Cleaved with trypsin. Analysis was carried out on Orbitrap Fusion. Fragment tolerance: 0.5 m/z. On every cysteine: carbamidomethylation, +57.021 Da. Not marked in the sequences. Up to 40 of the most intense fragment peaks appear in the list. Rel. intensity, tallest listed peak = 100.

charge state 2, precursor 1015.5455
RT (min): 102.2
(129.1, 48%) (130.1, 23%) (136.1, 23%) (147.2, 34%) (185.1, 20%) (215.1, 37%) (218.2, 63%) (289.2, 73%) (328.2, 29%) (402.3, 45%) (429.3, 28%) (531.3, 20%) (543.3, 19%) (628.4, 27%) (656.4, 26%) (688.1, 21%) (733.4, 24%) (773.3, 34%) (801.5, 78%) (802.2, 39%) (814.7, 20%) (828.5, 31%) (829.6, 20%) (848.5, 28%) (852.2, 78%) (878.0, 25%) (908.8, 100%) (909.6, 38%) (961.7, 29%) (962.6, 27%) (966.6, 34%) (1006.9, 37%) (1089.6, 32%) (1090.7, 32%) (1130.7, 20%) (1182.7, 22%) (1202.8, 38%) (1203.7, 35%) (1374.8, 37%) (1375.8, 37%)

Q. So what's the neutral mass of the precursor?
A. Subtract 1.00728 from the m/z and multiply the result by 2: 2029.076 Da.

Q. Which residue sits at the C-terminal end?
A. Lysine (K)

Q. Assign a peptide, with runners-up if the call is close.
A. VDLTGGLGDIKIDMAELAAK - almost certain

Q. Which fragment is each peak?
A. y18 2+ 908.8, y16 2+ 801.5, y17 2+ 852.2, y3 289.2, y2 218.2, y1-H2O 129.1, y4 402.3, y11 1202.8, parent-H2O 2+ 1006.9, y13 1374.8, b2 215.1, y13 isotope 1375.8, y11 isotope 1203.7, y15 2+ 773.3, y1 147.2, y10 1089.6, b9 828.5, y9 961.7, b3 328.2, y8 848.5, b4 429.3, a7 628.4, b7 656.4, y7 733.4, b12 1182.7, y13 2+ 688.1, b9 isotope 829.6, y5 531.3, b6 543.3

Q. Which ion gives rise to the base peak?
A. m/z: 908.8 | Ion: y18 2+ | Description: the last 18 residues (LTGGLGDIKIDMAELAAK), charge 2+

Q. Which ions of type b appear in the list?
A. b2, b3, b4, b6, b7, b9 and b12.